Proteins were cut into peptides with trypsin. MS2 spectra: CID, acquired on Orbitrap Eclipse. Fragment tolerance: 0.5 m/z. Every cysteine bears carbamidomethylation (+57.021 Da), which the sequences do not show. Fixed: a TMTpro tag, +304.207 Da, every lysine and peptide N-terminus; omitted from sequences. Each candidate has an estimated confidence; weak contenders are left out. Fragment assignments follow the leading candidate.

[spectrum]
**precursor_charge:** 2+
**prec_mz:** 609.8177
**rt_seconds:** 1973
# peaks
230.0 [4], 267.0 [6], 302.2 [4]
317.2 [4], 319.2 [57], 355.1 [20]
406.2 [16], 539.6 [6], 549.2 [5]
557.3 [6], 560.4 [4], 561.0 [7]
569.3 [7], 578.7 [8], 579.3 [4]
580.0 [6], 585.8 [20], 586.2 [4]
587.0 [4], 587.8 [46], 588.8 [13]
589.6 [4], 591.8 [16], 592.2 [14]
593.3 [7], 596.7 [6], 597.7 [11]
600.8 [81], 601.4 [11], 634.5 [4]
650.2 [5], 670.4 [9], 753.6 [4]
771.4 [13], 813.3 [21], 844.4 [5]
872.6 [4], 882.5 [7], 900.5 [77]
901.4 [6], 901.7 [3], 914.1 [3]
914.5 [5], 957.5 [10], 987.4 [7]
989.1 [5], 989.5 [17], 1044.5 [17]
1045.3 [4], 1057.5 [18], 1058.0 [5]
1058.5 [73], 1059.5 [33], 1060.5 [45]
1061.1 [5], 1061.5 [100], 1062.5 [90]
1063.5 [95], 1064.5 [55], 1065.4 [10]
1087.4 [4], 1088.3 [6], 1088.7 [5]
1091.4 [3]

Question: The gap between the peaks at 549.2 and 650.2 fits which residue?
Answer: Difference 101.0, in line with threonine (T) (residue mass 101.0).

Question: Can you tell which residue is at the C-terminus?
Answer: That is arginine (R).

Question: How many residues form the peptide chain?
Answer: Peptide length = 8 residues.

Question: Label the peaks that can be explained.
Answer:
ion	m/z
y3	319.2
y5	549.2
y6	650.2
y7	813.3
b1	406.2
b2	569.3
b3	670.4
b4	771.4
b5	900.5
b6	957.5
b7	1044.5
y3-NH3	302.2
b5-H2O	882.5
p-H2O++	600.8
b5 iso1	901.4
b7 iso1	1045.3

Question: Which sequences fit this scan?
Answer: TYTTEGSR
Assignment confidence: 99%

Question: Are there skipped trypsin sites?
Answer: Missed sites: 0.